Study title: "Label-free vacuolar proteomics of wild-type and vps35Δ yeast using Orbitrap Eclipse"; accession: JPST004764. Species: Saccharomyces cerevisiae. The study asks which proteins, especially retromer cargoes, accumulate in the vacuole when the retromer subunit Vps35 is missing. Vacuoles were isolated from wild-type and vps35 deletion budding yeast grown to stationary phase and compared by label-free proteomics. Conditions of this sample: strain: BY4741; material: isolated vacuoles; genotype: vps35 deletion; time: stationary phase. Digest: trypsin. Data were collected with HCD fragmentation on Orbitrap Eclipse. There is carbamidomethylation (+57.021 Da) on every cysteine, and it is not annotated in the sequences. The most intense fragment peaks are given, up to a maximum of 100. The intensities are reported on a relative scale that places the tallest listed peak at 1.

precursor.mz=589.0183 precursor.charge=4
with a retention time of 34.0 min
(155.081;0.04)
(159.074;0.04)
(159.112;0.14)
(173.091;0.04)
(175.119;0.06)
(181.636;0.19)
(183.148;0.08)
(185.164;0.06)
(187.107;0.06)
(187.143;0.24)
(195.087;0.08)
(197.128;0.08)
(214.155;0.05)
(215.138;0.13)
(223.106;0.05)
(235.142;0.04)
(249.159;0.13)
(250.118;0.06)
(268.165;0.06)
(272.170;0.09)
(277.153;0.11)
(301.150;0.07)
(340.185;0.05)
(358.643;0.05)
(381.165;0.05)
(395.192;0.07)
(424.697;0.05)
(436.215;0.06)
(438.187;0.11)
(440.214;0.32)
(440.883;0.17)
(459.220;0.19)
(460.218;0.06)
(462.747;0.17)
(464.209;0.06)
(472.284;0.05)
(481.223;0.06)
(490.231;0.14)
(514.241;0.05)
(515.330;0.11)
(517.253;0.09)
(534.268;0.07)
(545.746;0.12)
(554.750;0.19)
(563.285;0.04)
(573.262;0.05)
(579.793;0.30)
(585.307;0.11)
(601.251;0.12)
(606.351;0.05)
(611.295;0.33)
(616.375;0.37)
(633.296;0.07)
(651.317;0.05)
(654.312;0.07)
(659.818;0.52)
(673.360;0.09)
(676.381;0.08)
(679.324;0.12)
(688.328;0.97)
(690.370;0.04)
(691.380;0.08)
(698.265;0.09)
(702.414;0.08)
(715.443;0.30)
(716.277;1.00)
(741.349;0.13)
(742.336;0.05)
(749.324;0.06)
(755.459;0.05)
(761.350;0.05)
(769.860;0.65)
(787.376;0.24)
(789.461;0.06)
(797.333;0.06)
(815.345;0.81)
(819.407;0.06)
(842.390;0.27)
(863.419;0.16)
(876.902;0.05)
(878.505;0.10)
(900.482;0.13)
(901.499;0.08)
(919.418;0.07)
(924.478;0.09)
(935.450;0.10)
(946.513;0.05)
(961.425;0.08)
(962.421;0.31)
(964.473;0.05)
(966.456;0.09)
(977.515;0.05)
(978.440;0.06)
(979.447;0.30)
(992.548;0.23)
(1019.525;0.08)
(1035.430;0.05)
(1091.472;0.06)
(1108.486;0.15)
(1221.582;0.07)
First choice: HGWGYDVYGPIEHTSHNMPR, probability 99%
Calculated monoisotopic mass: 2352.0494 Da
Precursor error: -2.3 ppm
Intensity explained: 57%
Backbone bonds with an ion: 17 of 19
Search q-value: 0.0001
Protein: Endoplasmic reticulum mannosyl-oligosaccharide 1,2-alpha-mannosidase (MNS1, P32906)
Location: 56-75
Organism: Saccharomyces cerevisiae
Observed mass: 2352.044 Da
Marked peaks: {"internal-GP": 155.081, "y1": 175.119, "b2": 195.087, "internal-GPI": 268.165, "y2": 272.170, "internal-PIE": 340.185, "b6++": 358.643, "b3": 381.165, "b4": 438.187, "y11+++": 440.214, "y12+++": 459.220, "y8-H2O++": 481.223, "y8++": 490.231, "y4": 517.253, "y9-H2O++": 545.746, "y9++": 554.750, "b5": 601.251, "y10++": 611.295, "y5": 654.312, "y11++": 659.818, "y12-H2O++": 679.324, "y12++": 688.328, "b6-H2O": 698.265, "b6": 716.277, "y6": 741.349, "y13-NH3++": 761.350, "y13++": 769.860, "b7-H2O": 797.333, "b7": 815.345, "y7": 842.390, "y15++": 876.902, "y8-NH3": 962.421, "y17-NH3++": 978.440, "y8": 979.447, "b9": 1035.430, "y9-NH3": 1091.472, "y9": 1108.486, "y10": 1221.582}